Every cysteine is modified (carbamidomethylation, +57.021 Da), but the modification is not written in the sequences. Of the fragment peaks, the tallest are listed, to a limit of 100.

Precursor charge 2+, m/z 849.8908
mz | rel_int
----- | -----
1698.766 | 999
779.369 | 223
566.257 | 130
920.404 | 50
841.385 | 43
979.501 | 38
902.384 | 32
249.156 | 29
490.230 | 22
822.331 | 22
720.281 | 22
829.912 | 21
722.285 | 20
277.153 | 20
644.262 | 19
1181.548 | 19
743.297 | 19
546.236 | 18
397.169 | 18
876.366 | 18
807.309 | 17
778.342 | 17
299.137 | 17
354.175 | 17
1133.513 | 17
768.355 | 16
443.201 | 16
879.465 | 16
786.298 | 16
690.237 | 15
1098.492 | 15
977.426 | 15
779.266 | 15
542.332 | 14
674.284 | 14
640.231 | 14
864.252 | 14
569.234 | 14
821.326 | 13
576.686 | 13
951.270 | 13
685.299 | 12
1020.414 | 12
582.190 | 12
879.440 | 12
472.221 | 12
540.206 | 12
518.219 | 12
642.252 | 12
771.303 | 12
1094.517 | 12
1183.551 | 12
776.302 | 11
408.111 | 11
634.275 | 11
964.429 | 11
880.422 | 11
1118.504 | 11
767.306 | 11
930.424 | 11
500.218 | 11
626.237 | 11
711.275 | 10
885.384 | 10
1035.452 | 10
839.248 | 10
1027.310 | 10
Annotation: 566.257 y5, 779.369 y8 +GGV, 979.501 y10 +TV, 1094.517 y11 +D, 1181.548 y12 +S, 768.355 y16 2+, 277.153 b2 +YI, 518.219 b5 +N[Ammonia-loss]GS, 720.281 b7 +SD, 821.326 b8 +T, 920.404 b9 +V, 977.426 b10 +G, 1133.513 b12 +GV, 500.218 b5-H2O, 902.384 b9-H2O, 249.156 a2, 490.230 a5, 841.385 prec-NH3 2+, 1698.766 prec
ID: YIN[Ammonia-loss]GSSDTVGGVTCASK (confidence 0.70)

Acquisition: Taxonomy: Flavobacterium johnsoniae. The study asks what the TamA-like lipoprotein TamL does in the Bacteroidota Flavobacterium johnsoniae, using an IPTG-controlled TamL depletion strain. Cells were grown with IPTG (TamL expressed) or without it (TamL depleted), and outer membrane fractions and outer membrane vesicles were compared by label-free proteomics, with lipidomics and pull-downs as further analyses. Peptides were produced with trypsin as the protease. The peptides were measured on timsTOF Pro.